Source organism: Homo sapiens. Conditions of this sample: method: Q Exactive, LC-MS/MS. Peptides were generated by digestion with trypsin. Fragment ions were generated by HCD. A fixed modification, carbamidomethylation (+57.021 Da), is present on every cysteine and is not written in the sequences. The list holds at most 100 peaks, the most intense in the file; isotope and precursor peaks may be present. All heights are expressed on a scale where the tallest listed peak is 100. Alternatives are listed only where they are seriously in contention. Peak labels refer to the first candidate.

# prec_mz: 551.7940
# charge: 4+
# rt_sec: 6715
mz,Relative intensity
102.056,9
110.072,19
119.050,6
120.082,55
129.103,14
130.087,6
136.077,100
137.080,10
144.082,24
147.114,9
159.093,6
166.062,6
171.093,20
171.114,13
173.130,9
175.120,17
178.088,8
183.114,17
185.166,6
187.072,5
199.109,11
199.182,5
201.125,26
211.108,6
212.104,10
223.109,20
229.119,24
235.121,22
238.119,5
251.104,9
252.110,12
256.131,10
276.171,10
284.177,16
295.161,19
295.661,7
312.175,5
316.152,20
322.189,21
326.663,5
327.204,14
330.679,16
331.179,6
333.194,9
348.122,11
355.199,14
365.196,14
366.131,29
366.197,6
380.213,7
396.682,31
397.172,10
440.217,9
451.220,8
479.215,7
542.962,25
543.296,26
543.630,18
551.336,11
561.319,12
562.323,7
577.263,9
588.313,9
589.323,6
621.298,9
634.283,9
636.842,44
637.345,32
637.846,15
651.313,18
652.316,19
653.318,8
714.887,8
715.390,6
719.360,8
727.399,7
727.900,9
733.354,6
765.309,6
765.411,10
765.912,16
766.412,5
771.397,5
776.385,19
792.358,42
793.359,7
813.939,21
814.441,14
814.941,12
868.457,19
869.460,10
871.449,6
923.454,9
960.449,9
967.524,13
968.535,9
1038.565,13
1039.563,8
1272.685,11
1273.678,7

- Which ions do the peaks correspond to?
  y1 at 175.120, y2 at 322.189, y4 2+ at 276.171, y7 at 868.457, y8 at 967.524, y9 at 1038.565, y10 2+ at 588.313, y11 at 1272.685, y11 2+ at 636.842, y13 2+ at 714.887, y14 2+ at 765.411, y15 2+ at 813.939, y15 3+ at 542.962, b2 at 251.104, b3 at 366.131, b4 at 479.215, b7 at 776.385, b3-H2O at 348.122, a2 at 223.109, a4 at 451.220, internal AV at 171.114, internal VT-CO at 173.130, internal VT-H2O at 183.114, internal PT at 199.109, internal VT at 201.125, internal DL at 229.119, internal PH at 235.121, internal PTG-H2O at 238.119, internal PTG at 256.131, internal SDL at 316.152, internal VPTG at 355.199, imm(H) at 110.072, imm(F) at 120.082, imm(Y) at 136.077, imm(Y) 13C at 137.080, y15 3+ 13C at 543.296, y15 3+ 13C2 at 543.630, y11 2+ 13C at 637.345, y11 2+ 13C2 at 637.846, y13 2+ 13C at 715.390, y14 2+ 13C at 765.912, y14 2+ 13C2 at 766.412, y15 2+ 13C at 814.441, y15 2+ 13C2 at 814.941, y7 13C at 869.460, y8 13C at 968.535, y9 13C at 1039.563, y11 13C at 1273.678

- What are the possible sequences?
  1. YSDLVPTGVPHAVTTDTKFR (99%)

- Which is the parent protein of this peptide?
  Cytochrome P450 2C8 (CYP2C8, P10632), residues 358 to 377.

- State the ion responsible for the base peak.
  m/z 136.077 is labelled imm(Y), which refers to the immonium ion of tyrosine.

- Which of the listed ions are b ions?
  b2, b3, b4 and b7.